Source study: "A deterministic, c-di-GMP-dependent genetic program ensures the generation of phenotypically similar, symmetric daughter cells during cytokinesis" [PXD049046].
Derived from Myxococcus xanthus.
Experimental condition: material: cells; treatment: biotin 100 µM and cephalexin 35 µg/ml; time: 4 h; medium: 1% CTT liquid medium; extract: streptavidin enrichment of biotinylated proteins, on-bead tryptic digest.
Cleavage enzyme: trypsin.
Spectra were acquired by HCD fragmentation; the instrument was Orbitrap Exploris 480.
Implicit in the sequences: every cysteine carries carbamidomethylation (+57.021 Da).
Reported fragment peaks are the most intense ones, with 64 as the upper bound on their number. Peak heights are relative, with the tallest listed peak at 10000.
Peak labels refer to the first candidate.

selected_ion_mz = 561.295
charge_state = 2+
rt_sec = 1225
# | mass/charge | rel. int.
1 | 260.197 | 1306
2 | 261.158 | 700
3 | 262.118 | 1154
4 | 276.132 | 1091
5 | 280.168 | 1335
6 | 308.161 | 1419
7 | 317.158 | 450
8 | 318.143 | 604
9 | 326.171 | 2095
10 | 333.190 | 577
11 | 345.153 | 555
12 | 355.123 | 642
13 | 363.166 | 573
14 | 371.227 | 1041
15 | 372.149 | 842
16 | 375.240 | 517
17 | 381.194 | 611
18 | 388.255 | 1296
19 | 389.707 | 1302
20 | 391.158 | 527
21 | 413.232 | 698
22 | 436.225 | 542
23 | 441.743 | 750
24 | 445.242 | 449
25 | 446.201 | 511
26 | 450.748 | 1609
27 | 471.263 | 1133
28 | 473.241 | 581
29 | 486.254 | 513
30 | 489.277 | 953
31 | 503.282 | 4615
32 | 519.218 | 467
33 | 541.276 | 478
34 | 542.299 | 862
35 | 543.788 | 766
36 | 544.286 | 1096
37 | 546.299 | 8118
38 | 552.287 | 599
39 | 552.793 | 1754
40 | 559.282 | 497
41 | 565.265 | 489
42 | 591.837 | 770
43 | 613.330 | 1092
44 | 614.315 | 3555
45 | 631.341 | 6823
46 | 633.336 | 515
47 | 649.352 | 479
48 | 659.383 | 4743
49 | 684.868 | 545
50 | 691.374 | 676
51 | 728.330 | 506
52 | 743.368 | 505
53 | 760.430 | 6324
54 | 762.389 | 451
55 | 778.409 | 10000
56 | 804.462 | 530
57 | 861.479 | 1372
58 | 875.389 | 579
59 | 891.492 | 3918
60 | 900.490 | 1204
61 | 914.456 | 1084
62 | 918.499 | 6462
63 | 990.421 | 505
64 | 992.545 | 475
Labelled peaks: 260.197 y2+, 388.255 y3+, 503.282 y4+, 631.341 y5+, 778.409 y6+, 389.707 y6++, 891.492 y7+, 992.545 y8+, 371.227 y3-NH3+, 486.254 y4-NH3+, 613.330 y5-H2O+, 614.315 y5-NH3+, 381.194 y6-NH3++, 326.171 b3-H2O+, 473.241 b4-H2O+, 552.287 precursor-H2O++, 261.158 internal LF, 276.132 internal FQ, 372.149 internal QDQ, 391.158 internal FQD, 519.218 internal FQDQ
Match: ETLFQDQLK
Assignment confidence: 0.99
PTMs: none | Chemical formula: C50H80N12O17 | Calculated monoisotopic mass: 1120.5764 Da | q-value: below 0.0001 | Protein: Large ribosomal subunit protein uL29 (rpmC, Q1D767) | Residues: 28-36 | Organism: Myxococcus xanthus | Observed mass: 1120.575 Da | Residues whose order the peaks leave open: L8-K9
Looks chimeric with: MDFYESMAK [z=2] - 436.225 y4+, 565.265 y5+, 728.330 y6+, 990.421 y8+